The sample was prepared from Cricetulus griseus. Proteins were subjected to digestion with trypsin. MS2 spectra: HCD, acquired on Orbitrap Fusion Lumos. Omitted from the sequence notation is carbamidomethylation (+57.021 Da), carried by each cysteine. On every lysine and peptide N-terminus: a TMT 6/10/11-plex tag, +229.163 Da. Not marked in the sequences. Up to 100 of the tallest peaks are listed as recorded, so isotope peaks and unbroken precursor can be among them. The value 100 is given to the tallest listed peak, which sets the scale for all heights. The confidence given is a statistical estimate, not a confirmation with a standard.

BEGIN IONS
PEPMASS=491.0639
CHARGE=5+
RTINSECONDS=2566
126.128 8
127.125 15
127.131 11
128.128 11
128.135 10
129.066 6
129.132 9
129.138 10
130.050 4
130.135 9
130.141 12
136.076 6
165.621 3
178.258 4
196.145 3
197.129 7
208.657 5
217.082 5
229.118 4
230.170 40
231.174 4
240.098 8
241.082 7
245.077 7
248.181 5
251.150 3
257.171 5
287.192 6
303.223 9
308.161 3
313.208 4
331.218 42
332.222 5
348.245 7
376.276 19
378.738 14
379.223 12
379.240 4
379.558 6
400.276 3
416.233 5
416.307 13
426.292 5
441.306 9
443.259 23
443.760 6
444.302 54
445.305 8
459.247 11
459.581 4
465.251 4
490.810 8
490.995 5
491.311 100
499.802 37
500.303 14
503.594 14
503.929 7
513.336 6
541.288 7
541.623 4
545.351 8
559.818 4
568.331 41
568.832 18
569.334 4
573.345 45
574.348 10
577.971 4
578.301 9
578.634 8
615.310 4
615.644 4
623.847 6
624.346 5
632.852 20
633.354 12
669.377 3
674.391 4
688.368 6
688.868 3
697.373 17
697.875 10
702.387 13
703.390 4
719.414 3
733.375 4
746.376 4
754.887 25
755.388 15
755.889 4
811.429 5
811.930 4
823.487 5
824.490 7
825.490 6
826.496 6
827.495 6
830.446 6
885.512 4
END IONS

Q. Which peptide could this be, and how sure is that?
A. TIEEQLDEEHLESHRK (secure, 99%)

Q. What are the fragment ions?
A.
y1 376.276
y4^2 378.738
y5 885.512
y5^2 443.259
y6^2 499.802
y7^2 568.331
y7^3 379.223
y8^2 632.852
y9^2 697.373
y9^3 465.251
y10^2 754.887
y10^3 503.594
y11^2 811.429
y11^3 541.288
b1 331.218
b2 444.302
b3 573.345
b4 702.387
b5 830.446
y7-17^2 559.818
y8-18^2 623.847
y9-18^2 688.368
y10-17^2 746.376
b2-18 426.292
a1 303.223
a2 416.307
a3 545.351
a4 674.391
int ES 217.082
int LD 229.118
int DE 245.077
int HL 251.150
tag ion 230.170
tag reporter 126.128
tag reporter 127.125
tag reporter 127.131
tag reporter 128.128
tag reporter 128.135
tag reporter 129.132
tag reporter 129.138
tag reporter 130.135
tag reporter 130.141
tag ion M+1 231.174
b1 M+1 332.222
y4^2 M+1 379.240
y7^3 M+1 379.558
y5^2 M+1 443.760
b2 M+1 445.305
y6^2 M+1 500.303
y10^3 M+1 503.929
y11^3 M+1 541.623
y7^2 M+1 568.832
y7^2 M+2 569.334
b3 M+1 574.348
y8-18^2 M+1 624.346
y8^2 M+1 633.354
y9-18^2 M+1 688.868
y9^2 M+1 697.875
b4 M+1 703.390
y10^2 M+1 755.388
y10^2 M+2 755.889
y11^2 M+1 811.930